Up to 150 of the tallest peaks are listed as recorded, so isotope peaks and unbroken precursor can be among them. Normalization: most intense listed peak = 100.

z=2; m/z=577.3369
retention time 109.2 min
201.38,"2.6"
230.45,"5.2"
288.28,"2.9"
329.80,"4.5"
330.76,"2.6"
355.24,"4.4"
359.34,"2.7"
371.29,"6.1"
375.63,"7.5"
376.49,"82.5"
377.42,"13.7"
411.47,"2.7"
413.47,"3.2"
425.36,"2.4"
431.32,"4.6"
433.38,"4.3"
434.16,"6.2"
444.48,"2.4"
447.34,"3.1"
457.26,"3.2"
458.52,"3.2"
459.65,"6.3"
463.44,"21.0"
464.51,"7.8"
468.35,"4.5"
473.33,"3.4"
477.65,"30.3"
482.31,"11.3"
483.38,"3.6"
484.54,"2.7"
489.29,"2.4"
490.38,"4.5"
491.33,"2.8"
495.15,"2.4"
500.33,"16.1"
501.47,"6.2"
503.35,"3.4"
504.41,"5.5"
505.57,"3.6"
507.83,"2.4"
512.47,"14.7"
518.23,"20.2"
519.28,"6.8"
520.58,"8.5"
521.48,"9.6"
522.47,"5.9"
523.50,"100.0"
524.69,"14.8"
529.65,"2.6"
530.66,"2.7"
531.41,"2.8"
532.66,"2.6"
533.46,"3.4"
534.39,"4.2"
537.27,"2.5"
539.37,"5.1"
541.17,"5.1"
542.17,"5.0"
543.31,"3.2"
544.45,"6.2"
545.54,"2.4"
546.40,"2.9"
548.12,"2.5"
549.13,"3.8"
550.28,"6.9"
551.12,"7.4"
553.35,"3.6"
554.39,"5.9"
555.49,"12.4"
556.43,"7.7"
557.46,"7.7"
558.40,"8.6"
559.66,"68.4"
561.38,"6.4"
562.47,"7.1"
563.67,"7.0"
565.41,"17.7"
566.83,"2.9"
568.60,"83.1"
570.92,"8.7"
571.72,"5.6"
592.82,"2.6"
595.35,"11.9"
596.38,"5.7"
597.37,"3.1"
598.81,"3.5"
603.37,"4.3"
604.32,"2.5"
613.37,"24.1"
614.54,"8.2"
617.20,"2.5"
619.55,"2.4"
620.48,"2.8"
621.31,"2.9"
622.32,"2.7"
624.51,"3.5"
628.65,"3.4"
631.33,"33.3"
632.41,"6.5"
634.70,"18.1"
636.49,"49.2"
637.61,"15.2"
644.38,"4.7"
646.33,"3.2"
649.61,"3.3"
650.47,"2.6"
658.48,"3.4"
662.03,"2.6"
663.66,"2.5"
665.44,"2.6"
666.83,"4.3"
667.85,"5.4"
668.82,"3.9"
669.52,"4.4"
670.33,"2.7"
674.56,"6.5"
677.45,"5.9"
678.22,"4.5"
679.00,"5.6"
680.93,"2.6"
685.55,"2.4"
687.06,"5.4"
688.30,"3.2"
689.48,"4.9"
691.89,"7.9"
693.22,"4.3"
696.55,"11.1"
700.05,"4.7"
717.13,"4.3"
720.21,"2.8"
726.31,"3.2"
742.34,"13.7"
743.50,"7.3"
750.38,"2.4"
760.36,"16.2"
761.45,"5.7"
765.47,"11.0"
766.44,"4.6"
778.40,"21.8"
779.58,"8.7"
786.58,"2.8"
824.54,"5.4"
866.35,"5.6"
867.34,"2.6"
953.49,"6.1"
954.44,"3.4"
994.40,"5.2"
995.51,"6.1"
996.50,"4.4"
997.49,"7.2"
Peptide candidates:
* SLSTELFK(tmt), probability 0.70
* SLSTEIFK(tmt), probability 0.30
These differ only by I and L, which have the same mass.
Measured neutral mass: 1152.659 Da
Labelled peaks under the best match: y6++ 477.65, b5-H2O 500.33, b5-H2O isotope 501.47, b5 518.23, b5 isotope 519.28, y2 523.50, y2 isotope 524.69, p-H2O++ 568.60, b6-H2O 613.37, b6-H2O isotope 614.54, b6 631.33, b6 isotope 632.41, y3 636.49, y3 isotope 637.61, b7-H2O 760.36, b7-H2O isotope 761.45, y4 765.47, y4 isotope 766.44, b7 778.40, b7 isotope 779.58

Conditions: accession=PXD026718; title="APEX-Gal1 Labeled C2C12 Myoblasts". The sample under study is from Mus musculus. The sample: strain: C2C12; material: myoblast cells; treatment: APEX-galectin-1 proximity labeling; extract: streptavidin enrichment of biotinylated proteins. Digest: trypsin. Run on Orbitrap Fusion, fragmented with CID. Fragments were measured at unit resolution, so match them within 0.5 m/z.